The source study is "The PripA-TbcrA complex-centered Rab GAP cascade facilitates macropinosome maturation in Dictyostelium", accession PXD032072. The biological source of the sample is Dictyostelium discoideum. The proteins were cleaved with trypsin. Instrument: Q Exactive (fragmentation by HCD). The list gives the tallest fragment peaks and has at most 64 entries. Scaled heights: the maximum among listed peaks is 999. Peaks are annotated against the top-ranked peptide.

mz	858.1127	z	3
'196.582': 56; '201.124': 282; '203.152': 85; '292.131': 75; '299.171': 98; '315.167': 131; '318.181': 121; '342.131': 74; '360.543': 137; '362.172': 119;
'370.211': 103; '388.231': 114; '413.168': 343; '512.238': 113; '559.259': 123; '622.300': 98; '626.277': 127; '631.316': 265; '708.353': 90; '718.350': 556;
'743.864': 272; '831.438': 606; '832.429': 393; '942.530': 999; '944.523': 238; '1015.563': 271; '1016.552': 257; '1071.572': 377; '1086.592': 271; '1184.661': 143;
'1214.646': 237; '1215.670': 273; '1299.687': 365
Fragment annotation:
631.316 → y6
718.350 → y7 +S
831.438 → y8 +L
944.523 → y9 +I
1015.563 → y10 +A
1086.592 → y11 +A
1214.646 → y12 +Q
201.124 → b2 +SI
315.167 → b3 +N
292.131 → int AYG
299.171 → int AVQ
342.131 → int PDE
370.211 → int AAVQ
413.168 → int PDEA
512.238 → int PDEAV
Suggested sequence: SINPDEAVAYGAAVQAAILSGD[Dehydrated]KSSR
How sure: 30%
Observed mass: 2571.316 Da